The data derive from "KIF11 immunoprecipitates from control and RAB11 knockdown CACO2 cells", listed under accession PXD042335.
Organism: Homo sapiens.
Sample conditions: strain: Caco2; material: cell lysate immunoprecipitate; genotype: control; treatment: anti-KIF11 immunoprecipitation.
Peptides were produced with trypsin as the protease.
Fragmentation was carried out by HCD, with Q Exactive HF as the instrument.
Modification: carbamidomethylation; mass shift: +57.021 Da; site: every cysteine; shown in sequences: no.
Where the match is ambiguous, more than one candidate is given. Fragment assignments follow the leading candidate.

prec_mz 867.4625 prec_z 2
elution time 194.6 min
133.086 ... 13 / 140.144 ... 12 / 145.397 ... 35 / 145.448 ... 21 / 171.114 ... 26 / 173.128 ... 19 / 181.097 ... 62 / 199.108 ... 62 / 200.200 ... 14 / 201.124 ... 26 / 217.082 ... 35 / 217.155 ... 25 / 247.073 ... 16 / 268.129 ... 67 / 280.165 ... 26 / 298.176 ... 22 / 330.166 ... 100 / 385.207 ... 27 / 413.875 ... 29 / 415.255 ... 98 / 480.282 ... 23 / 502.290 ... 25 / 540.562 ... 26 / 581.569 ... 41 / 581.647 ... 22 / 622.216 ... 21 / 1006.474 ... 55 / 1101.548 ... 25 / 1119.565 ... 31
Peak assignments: 217.082 b2; 217.155 y2; 280.165 internal-LSP-H2O; 298.176 internal-LSP; 330.166 b3; 385.207 internal-SPTV; 415.255 y4; 502.290 y5; 1006.474 b9; 1101.548 b10-H2O; 1119.565 b10
Plausible peptides:
1. TDLLSSLEM[Oxidation]ILSPTVV (good, 90%)
Formula: C76H132N16O27S
Share of listed intensity explained: 47%
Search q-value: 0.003
Termini: one end was not made by the enzyme